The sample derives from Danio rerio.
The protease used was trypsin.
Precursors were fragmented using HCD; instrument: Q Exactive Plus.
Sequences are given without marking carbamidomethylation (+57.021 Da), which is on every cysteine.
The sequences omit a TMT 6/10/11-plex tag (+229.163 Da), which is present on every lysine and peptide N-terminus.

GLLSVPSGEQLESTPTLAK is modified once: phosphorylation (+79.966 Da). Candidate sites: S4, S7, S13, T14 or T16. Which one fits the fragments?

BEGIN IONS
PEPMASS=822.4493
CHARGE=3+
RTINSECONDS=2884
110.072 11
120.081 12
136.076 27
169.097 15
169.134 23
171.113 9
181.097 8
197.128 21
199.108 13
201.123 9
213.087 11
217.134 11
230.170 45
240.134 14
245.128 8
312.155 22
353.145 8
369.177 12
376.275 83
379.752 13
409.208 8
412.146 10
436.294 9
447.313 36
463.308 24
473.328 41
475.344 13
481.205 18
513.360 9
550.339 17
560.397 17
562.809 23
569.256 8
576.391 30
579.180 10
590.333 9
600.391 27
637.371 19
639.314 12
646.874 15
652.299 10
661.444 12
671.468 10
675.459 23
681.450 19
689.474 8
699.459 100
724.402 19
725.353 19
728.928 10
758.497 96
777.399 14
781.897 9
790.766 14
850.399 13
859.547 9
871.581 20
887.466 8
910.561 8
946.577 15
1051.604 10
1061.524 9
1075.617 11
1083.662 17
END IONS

The modified residue is S7: GLLSVPS[+79.9663]GEQLESTPTLAK. What is seen for b4+ at 600.391 and b5+ at 699.459 fits S7 and does not fit S4. Take y7+ at 946.577 and y8+ at 1075.617: this evidence fits S7 and not S13. Looking at y6+ at 859.547, y7+ at 946.577 and y8+ at 1075.617, the match is with S7, not with T14.

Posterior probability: 0.99
Identified fragments: 376.275 -> y1+ +K; 447.313 -> y2+ +A; 560.397 -> y3+ +L; 661.444 -> y4+ +T; 758.497 -> y5+ +P; 379.752 -> y5++; 859.547 -> y6+ +T; 946.577 -> y7+ +S; 1075.617 -> y8+ +E; 513.360 -> b3+ +GLL; 600.391 -> b4+ +S; 699.459 -> b5+ +V; 681.450 -> b5-H2O+; 1051.604 -> b9-H3PO4+; 671.468 -> a5+; 579.180 -> int(PS[+79.9663]GEQ); 230.170 -> tag ion